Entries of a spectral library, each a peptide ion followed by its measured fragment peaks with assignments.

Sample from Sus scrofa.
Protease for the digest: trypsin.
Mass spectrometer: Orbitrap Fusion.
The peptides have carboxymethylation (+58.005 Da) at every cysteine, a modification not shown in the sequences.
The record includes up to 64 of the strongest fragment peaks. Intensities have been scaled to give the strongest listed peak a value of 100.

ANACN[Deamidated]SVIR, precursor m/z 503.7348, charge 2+
102.054,18%
110.070,13%
120.080,32%
129.101,66%
130.085,23%
134.027,10%
136.075,17%
141.065,25%
147.112,37%
155.081,10%
158.091,22% a2
159.091,10%
169.060,35% b2-NH3
173.091,20%
173.459,16%
173.469,73%
175.118,45% y1
185.164,59%
186.086,59% b2
199.179,19%
201.086,9%
201.122,17%
212.102,13%
212.138,10%
213.159,26%
218.149,10%
226.081,10%
233.130,11%
233.163,37%
244.092,12%
257.124,13% b3
258.145,10%
260.196,43%
261.156,28%
281.049,15%
288.202,16% y2
299.060,14%
333.191,13%
357.177,15%
360.194,18%
373.115,41%
377.195,11%
387.271,9% y3
433.205,14%
454.231,10%
474.302,48% y4
485.270,50%
486.257,74%
490.280,16%
500.281,11%
534.249,38%
561.314,12%
564.280,17%
589.327,94% y5
619.268,9%
632.287,32%
647.333,38%
730.372,32%
746.332,24%
750.343,75% y6
780.278,18%
794.368,47%
805.399,20%
821.378,100% y7
Posterior probability: 99%